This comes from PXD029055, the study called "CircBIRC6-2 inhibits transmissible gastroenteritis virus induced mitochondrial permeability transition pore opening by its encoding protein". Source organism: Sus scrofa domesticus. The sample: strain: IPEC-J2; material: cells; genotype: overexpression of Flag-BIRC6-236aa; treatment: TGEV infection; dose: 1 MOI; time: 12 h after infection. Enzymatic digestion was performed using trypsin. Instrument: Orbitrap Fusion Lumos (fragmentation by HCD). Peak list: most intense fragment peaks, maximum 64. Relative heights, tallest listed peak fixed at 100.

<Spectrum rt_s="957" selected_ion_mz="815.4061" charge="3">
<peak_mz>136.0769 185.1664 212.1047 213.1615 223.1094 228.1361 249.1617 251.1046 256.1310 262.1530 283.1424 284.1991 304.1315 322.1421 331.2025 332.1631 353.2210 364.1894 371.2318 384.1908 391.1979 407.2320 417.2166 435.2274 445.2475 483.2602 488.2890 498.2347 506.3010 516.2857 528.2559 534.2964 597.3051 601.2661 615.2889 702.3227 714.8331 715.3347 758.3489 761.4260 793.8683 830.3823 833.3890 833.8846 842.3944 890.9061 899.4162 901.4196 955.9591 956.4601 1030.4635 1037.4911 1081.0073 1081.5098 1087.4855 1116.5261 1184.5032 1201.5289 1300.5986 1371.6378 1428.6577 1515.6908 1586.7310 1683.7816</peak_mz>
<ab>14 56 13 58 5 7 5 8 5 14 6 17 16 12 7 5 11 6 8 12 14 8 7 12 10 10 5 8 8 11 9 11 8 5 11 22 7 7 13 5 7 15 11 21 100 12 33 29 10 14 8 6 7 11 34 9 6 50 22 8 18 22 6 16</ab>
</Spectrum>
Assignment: VLASYINPASGAVNGEAQSSHESR [near certain, 99%]
Modified residues: none | Chemical formula: C102H162N32O38 | Matched intensity: 93% | Bonds covered: 21 of 23 | Measured neutral mass: 2443.196 Da | Specificity: one end was not made by the enzyme | Order taken from the database: V1-L2, S23-R24
Peaks accounted for:
mz,ion
842.39,y(17)^2
213.16,b(2)
185.17,a(2)
1201.53,y(11)
1087.49,y(10)
899.42,y(18)^2
901.42,y(8)
702.32,y(6)
1300.60,y(12)
1515.69,y(15)
833.88,y(17)-NH3^2
1428.66,y(14)
284.20,b(3)
304.13,int ASY-H2O
1683.78,y(17)
830.38,y(7)
262.15,y(2)
956.46,y(19)^2 isotope
391.20,y(3)
136.08,Y immonium
758.35,y(15)^2
212.10,int NP
322.14,int ASY
435.23,int LASY
890.91,y(18)-NH3^2
384.19,int PASGA
615.29,y(5)
534.30,b(5)
833.39,y(17)-H2O^2
353.22,b(4)-H2O
1081.51,y(21)^2 isotope
516.29,b(5)-H2O
955.96,y(19)^2
483.26,int PASGAV
1116.53,y(22)^2
528.26,y(4)
251.10,int SY
371.23,b(4)
506.30,a(5)
1030.46,y(9)
1371.64,y(13)
228.14,int IN
715.33,y(14)^2 isotope
714.83,y(14)^2
793.87,y(16)^2
1081.01,y(21)^2
283.14,int NPA
364.19,int SYI
1184.50,y(11)-NH3
1037.49,y(20)^2
1586.73,y(16)
223.11,int SY-CO
601.27,y(11)^2
256.13,int PAS
761.43,b(7)